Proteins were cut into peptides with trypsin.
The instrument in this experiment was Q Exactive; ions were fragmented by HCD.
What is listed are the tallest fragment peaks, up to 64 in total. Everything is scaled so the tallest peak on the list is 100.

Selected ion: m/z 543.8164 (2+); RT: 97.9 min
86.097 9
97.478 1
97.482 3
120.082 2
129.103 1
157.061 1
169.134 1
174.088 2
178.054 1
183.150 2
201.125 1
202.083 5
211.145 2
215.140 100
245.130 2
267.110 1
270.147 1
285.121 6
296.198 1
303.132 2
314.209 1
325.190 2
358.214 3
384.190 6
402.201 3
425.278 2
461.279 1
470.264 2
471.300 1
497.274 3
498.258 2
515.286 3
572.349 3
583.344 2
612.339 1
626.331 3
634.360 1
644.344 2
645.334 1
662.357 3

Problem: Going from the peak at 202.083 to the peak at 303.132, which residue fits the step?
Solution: With a residue mass of 101.048, threonine (T) matches the gap of 101.049.

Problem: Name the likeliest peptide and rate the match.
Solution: NSTVLFPLPV [confident]

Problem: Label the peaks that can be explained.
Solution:
m/z 86.097: immonium L/I
m/z 120.082: immonium F
m/z 174.088: a2
m/z 183.150: internal PL-CO
m/z 201.125: internal TV
m/z 202.083: b2
m/z 211.145: internal PL
m/z 215.140: y2
m/z 245.130: internal FP
m/z 285.121: b3-H2O
m/z 296.198: internal TVL-H2O
m/z 303.132: b3
m/z 314.209: internal TVL
m/z 358.214: internal LFP
m/z 384.190: b4-H2O
m/z 402.201: b4
m/z 425.278: y4
m/z 461.279: internal TVLF
m/z 471.300: internal LFPL
m/z 497.274: b5-H2O
m/z 498.258: b5-NH3
m/z 515.286: b5
m/z 572.349: y5
m/z 634.360: a6
m/z 644.344: b6-H2O
m/z 645.334: b6-NH3
m/z 662.357: b6

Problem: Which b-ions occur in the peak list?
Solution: b2, b3, b4, b5 and b6.

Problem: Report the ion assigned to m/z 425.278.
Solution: The annotation at m/z 425.278 is y4, which stands for the last 4 residues (PLPV), charge 1+.